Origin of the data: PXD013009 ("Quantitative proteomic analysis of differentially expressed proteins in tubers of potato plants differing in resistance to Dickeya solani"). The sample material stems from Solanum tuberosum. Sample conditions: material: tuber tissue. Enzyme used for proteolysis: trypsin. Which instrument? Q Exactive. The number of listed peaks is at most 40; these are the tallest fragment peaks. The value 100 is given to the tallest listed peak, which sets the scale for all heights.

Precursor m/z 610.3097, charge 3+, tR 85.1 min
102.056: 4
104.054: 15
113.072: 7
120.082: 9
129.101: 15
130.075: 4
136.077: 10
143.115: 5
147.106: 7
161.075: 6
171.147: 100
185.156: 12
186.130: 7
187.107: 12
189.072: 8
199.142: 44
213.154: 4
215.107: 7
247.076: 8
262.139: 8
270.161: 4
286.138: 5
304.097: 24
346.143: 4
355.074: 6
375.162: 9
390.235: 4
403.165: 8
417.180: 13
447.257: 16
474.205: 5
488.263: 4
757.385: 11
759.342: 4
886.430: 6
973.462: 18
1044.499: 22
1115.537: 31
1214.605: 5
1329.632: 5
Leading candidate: VVIGMDVAASEFYGKDK (99%)
Modifications: none; Elemental formula: C82H129N19O26S; Matched intensity: 80%; Backbone bonds with an ion: 11 of 16; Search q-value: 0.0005; Precursor neutral mass: 1827.907 Da; Order not fixed by the main ion series: I3-M5, F12-Y13, D16-K17
Peak identities: a2 = 171.147, b2 = 199.142, y10 = 1115.537, int(GMD) = 304.097, y9 = 1044.499, y8 = 973.462, y4 = 447.257, y1-H2O = 129.101, imm M = 104.054, int(IGMD) = 417.180, y3-NH3++ = 187.107, y6 = 757.385, imm Y = 136.077, imm F = 120.082, int(GMDV) = 403.165, y2 = 262.139, int(MD) = 247.076, y7 = 886.430, int(DVA) = 286.138, y12 = 1329.632, y11 = 1214.605, int(MDV) = 346.143, imm E = 102.056, y3 = 390.235